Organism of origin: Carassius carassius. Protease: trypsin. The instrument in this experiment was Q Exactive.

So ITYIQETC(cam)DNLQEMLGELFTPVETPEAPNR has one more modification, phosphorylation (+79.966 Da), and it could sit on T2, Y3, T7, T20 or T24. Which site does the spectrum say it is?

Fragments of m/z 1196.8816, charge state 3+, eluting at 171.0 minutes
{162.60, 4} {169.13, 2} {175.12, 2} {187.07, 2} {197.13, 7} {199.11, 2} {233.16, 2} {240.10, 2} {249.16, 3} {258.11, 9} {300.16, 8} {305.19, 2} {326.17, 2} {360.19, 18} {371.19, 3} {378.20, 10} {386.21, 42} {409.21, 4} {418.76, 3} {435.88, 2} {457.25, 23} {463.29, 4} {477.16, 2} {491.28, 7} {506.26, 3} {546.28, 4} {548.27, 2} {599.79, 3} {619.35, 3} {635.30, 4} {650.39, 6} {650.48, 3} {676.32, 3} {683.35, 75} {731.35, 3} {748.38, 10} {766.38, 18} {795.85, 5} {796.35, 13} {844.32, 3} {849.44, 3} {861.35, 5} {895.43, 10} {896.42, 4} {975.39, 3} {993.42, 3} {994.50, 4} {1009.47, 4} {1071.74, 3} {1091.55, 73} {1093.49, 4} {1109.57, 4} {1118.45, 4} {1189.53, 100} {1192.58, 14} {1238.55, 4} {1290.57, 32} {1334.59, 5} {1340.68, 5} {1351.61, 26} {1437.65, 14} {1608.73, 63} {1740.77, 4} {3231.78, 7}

Site: T24. Peptide: ITYIQETC(cam)DNLQEMLGELFTPVET(ph)PEAPNR. Putting the modification on T24 matches y8 at 993.42 and y10 at 1189.53; putting it on T20 does not. y10 at 1189.53, y11 at 1290.57 and b13 at 1608.73 will fit T24 but will not fit T7. The assignment to T24 agrees with y10 at 1189.53, y11 at 1290.57 and b13 at 1608.73, while the assignment to Y3 does not.

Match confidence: very high
Labelled peaks: 175.12: y1 | 187.07: internal-GE | 197.13: b2-H2O | 199.11: internal-TP | 240.10: internal-QE-H2O | 258.11: internal-QE | 300.16: internal-LGE | 326.17: internal-PVE | 360.19: b3-H2O | 378.20: b3 | 386.21: y3 | 457.25: y4 | 463.29: a4 | 491.28: b4 | 506.26: internal-TYIQ | 546.28: y10-H3PO4 2+ | 619.35: b5 | 683.35: y6 | 748.38: b6 | 766.38: y7-H3PO4 | 849.44: b7 | 895.43: y8-H3PO4 | 975.39: y8-H2O | 993.42: y8 | 994.50: y9-H3PO4 | 1009.47: b8 | 1091.55: y10-H3PO4 | 1189.53: y10 | 1192.58: y11-H3PO4 | 1238.55: b10 | 1290.57: y11 | 1334.59: b11-NH3 | 1351.61: b11 | 1437.65: y12 | 1608.73: b13